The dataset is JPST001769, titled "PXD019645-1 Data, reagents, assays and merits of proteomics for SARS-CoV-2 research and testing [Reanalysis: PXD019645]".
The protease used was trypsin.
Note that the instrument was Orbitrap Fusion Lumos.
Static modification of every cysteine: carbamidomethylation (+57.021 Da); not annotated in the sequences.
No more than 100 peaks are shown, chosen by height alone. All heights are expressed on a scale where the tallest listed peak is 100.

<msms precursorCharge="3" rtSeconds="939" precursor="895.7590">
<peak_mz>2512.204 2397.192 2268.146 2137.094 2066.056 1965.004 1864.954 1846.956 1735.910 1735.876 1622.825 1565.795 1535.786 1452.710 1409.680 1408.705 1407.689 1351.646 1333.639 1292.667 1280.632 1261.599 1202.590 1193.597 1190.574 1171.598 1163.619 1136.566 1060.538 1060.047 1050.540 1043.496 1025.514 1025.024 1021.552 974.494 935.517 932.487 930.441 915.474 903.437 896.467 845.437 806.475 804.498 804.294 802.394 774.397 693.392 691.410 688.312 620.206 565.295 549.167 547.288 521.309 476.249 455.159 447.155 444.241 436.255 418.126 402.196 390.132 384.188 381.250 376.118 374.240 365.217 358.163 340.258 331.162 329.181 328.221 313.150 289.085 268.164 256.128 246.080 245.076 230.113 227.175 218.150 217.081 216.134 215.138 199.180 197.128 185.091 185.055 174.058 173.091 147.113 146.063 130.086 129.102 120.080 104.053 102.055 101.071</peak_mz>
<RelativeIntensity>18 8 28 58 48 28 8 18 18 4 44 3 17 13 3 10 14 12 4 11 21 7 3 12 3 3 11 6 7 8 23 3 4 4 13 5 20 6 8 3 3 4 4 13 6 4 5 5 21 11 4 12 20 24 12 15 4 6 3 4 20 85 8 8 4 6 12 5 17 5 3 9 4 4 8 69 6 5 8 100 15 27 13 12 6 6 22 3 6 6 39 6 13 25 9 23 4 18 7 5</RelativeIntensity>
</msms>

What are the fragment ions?
101.07 Imm-Q, 102.06 Imm-E, 104.05 Imm-M, 120.08 Imm-F, 129.10 y1-H2O, 130.09 y1-NH3, 146.06 a1, 147.11 y1, 173.09 int. AT, 174.06 b1, 216.13 int. SK, 217.08 int. DE-CO, 218.15 y2, 230.11 int. TQ, 245.08 int. DE, 246.08 int. DE isotope, 289.09 b2, 313.15 int. TTQ-H2O, 329.18 int. QIS, 331.16 int. TTQ, 358.16 int. DEL, 365.22 y3, 376.12 int. DEM, 390.13 a3, 402.20 int. ATTQ, 418.13 b3, 436.26 y4, 444.24 int. TTQI, 447.16 int. DEMA, 476.25 int. KEAF, 547.29 y5-H2O, 549.17 b4, 565.30 y5, 620.21 b5, 693.39 y6, 804.29 b7-H2O, 806.48 y7, 932.49 y16 2+, 935.52 y8, 974.49 y17-NH3 2+, 1025.02 y18-NH3 2+, 1050.54 y9, 1060.05 y19-H2O 2+, 1163.62 y10, 1190.57 y21-NH3 2+, 1292.67 y11, 1407.69 y12, 1535.79 y13, 1622.83 y14, 1735.91 y15, 1965.00 y17, 2066.06 y18, 2137.09 y19, 2268.15 y20, 2397.19 y21, 2512.20 y22

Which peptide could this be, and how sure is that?
[Acetyl]-MDEMATTQISKDELDELKEAFAK
Probability: 0.99